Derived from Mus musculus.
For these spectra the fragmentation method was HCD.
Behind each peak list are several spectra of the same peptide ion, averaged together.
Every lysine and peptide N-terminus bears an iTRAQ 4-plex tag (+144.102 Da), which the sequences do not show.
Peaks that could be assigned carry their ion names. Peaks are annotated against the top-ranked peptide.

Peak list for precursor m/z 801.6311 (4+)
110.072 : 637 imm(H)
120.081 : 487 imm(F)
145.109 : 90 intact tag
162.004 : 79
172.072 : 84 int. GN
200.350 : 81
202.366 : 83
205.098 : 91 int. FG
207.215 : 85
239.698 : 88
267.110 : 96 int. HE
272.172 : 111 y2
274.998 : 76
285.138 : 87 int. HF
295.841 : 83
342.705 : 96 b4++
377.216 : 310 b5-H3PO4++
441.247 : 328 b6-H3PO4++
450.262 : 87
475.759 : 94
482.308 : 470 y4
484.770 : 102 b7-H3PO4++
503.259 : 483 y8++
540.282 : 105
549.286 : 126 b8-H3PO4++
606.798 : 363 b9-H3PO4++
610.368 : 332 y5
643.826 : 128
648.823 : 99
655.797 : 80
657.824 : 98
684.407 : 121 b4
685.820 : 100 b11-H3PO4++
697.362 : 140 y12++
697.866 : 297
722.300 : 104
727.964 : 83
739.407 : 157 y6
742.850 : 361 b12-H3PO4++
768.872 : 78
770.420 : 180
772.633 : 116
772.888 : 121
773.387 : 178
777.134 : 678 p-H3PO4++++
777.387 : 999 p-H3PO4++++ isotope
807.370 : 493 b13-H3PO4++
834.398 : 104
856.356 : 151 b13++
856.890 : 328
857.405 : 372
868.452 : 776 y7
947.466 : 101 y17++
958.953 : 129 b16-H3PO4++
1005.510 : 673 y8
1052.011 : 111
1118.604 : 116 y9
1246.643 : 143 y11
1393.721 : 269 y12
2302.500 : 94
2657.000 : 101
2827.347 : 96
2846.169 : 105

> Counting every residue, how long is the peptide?
26 residues long.

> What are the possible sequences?
VRHFS(ph)QSEDTGNEVFGALHEEQPLPR [0.98]

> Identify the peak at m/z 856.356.
What appears at m/z 856.356 is b13++, namely the first 13 residues (VRHFSQSEDTGNE), charge 2+.

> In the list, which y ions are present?
y2, y4, y5, y6, y7, y8, y9, y11, y12 and y17.

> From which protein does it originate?
Ral GTPase-activating protein subunit alpha-1 (Ralgapa1, Q6GYP7), residues 768 to 793.